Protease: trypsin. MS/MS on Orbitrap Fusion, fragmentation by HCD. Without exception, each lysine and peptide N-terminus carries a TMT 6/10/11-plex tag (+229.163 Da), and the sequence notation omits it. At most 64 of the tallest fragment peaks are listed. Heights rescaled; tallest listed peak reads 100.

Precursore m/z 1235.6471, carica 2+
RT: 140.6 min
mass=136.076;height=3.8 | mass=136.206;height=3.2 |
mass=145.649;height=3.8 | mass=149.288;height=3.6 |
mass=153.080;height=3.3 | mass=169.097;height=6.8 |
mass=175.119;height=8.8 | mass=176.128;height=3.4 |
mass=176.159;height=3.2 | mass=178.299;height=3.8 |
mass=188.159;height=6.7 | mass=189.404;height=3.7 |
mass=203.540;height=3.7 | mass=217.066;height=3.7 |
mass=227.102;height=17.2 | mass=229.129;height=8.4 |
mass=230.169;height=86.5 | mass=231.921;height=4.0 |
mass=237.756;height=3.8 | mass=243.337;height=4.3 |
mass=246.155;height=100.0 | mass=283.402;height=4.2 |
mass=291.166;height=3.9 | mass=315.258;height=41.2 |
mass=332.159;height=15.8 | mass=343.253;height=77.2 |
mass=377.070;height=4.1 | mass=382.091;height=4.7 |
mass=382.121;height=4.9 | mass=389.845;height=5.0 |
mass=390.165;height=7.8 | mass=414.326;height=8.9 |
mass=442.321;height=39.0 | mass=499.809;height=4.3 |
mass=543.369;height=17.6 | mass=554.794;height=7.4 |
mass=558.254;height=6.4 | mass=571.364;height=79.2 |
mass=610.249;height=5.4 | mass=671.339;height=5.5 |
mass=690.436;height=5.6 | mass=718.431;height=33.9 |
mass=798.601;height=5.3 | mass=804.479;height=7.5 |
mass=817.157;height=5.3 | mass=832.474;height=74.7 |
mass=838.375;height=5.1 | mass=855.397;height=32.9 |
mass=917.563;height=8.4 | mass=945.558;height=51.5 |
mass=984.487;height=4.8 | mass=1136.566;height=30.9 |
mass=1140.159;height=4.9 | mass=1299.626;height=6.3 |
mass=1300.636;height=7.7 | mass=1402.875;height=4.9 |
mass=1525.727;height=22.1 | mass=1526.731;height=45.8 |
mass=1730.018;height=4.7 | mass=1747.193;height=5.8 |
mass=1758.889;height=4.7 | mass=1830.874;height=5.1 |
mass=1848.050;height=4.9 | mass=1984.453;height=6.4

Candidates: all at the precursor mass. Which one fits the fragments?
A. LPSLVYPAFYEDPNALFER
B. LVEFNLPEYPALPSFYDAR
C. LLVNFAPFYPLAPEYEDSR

Option B. Series b and y, matched ions: 3 for A, 12 for B and 2 for C.

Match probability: 0.99
Assigned peaks:
y1+: 175.119
y2+: 246.155
y7+: 855.397
y10+: 1136.566
y11+: 1299.626
y13+: 1525.727
b1+: 343.253
b2+: 442.321
b3+: 571.364
b4+: 718.431
b5+: 832.474
b6+: 945.558
y2-NH3+: 229.129
y7-NH3+: 838.375
a1+: 315.258
a2+: 414.326
a3+: 543.369
a4+: 690.436
a5+: 804.479
a6+: 917.563
internal-PA: 169.097
internal-PE: 227.102
internal-YPA: 332.159
internal-PEY: 390.165
internal-PEYPA: 558.254
internal-PSFYD: 610.249
internal-PEYPAL: 671.339
immonium Y: 136.076
whole tag: 230.169
y11+ isotope: 1300.636